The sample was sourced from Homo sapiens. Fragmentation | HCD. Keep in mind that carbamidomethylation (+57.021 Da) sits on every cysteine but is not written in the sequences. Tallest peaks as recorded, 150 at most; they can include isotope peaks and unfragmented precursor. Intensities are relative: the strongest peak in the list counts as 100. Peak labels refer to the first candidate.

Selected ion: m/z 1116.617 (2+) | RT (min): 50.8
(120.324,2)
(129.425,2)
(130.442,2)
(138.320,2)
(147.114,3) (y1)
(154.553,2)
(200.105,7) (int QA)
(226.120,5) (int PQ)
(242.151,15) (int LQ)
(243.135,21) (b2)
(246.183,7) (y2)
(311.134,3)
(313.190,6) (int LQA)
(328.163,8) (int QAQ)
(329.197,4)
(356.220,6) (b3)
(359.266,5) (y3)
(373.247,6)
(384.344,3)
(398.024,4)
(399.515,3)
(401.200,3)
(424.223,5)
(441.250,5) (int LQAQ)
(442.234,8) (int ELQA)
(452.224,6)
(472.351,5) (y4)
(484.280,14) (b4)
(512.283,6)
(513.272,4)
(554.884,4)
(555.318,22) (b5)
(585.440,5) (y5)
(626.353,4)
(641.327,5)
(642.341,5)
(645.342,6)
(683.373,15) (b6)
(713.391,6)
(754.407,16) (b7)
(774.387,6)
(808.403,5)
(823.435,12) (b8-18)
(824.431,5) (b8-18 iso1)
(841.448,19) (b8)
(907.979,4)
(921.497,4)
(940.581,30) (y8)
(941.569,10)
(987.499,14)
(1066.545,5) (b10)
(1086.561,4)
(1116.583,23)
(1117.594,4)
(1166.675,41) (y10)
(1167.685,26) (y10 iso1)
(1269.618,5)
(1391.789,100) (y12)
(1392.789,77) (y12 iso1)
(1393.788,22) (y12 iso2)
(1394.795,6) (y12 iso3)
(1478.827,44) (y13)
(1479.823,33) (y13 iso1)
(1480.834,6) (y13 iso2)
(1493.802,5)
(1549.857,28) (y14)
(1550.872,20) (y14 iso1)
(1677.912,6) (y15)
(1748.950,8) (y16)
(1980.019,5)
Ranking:
1. LELQAQASPQPEPEELLIVK (99%)
Modifications: none
Chemical formula: C100H166N24O33
Bond coverage: 14 of 19
Protein's organism: Homo sapiens